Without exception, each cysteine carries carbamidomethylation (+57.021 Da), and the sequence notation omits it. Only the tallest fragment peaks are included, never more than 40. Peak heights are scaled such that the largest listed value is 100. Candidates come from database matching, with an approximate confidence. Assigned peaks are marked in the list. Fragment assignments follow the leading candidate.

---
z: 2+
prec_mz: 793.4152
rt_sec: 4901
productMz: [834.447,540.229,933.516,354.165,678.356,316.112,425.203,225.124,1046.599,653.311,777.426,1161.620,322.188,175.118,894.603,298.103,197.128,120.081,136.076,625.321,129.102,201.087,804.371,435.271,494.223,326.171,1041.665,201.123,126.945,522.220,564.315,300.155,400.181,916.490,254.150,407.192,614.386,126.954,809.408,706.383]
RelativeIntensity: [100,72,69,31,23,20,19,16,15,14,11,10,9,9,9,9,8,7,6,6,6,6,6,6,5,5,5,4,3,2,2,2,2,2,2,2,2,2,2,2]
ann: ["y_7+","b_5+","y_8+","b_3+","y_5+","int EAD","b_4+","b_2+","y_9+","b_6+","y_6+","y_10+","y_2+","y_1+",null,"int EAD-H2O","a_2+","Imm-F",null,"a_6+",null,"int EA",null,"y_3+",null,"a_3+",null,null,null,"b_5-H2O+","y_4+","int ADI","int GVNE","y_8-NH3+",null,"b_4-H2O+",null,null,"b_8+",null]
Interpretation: [Gln->pyro-Glu]-QLEADIVGVNEIFR (confidence 99%)
Modifications: cyclisation to pyroglutamate on the N-terminus
Elemental formula: C71H112N18O23
Mass error: +0.7 ppm
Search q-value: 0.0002
Protein match: Syntaxin-7 (Stx7, A0A2B4SAQ2)
Residues: 187-200
Order taken from the database: Q1-L2

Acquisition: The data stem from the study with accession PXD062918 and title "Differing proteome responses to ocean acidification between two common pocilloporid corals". Organism of origin: Stylophora pistillata. Sample conditions: material: whole body tissue; treatment: seawater pCO2 ~940 ppm; time: 62 days; medium: seawater at 28 C; method: Q Exactive HF, label-free. Proteolytic enzyme: trypsin. The technique used to fragment the peptides was HCD.